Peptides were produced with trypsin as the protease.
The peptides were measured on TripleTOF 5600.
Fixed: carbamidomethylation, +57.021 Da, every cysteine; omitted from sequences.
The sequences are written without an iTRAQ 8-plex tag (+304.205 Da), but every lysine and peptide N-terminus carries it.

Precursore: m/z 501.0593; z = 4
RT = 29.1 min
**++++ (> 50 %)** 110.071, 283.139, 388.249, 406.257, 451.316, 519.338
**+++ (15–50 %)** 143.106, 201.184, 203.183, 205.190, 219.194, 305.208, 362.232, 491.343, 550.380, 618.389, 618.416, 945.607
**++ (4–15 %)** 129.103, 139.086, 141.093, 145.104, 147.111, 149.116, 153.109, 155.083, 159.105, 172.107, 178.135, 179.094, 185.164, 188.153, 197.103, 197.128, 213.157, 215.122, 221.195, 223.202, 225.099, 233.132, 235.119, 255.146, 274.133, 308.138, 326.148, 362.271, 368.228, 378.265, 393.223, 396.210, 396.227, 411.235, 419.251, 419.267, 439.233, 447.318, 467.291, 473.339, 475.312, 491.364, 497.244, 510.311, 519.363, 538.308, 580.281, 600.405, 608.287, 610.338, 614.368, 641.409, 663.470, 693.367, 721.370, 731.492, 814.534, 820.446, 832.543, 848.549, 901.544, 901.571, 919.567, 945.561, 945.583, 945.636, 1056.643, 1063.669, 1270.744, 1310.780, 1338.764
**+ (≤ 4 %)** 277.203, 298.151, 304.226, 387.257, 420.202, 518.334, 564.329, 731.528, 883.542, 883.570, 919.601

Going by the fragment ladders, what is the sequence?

Taking the precursor at m/z 501.0593 with its charge of 4+, we get a neutral mass of 2000.208 Da.

y series, read from the C-terminus, starting from water plus a proton (19.018):
y1 451.316: +432.298 = K(+304.21)
y2 550.380: +99.064 = V
y3 663.470: +113.090 = L/I
y5 848.549: +185.079 = possibly A + N, or G + Q
y6 945.607: +97.058 = P
y? 1270.744: +325.137 = unidentified residues
From the last y ion to the intact peptide (MH+): 730.47 = unidentified residues

Take a proton (1.007) as the start and read the b series from the N-terminus:
b1 406.257: +405.250 = T with the terminal +304.21
b2 519.338: +113.081 = L/I
b3 618.416: +99.078 = V
b4 731.492: +113.076 = L/I
b5 832.543: +101.051 = T
b6 919.567: +87.024 = S
b7 1056.643: +137.076 = H
b? 1338.764: +282.121 = unidentified residues
Remainder from the last b ion to MH+ minus water: 644.44 = unidentified residues

What the steps support is TLVLTSHP[185.079]LVK; they leave the rest open. Read L as L or I.

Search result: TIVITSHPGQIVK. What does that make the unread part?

185.079: GQ, 185.080 by calculation
Peptide mass: 2000.224 Da (calculated).

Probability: 0.99
Assignments:
- 110.071: H immonium
- 283.139: internal-PGQ
- 378.265: a1
- 406.257: b1
- 451.316: y1
- 491.343: a2
- 519.338: b2
- 550.380: y2
- 600.405: b3-H2O
- 618.416: b3
- 663.470: y3
- 731.492: b4
- 814.534: b5-H2O
- 832.543: b5
- 848.549: y5
- 901.571: b6-H2O
- 919.567: b6
- 945.607: y6
- 1056.643: b7
- 1270.744: y9
- 1338.764: b10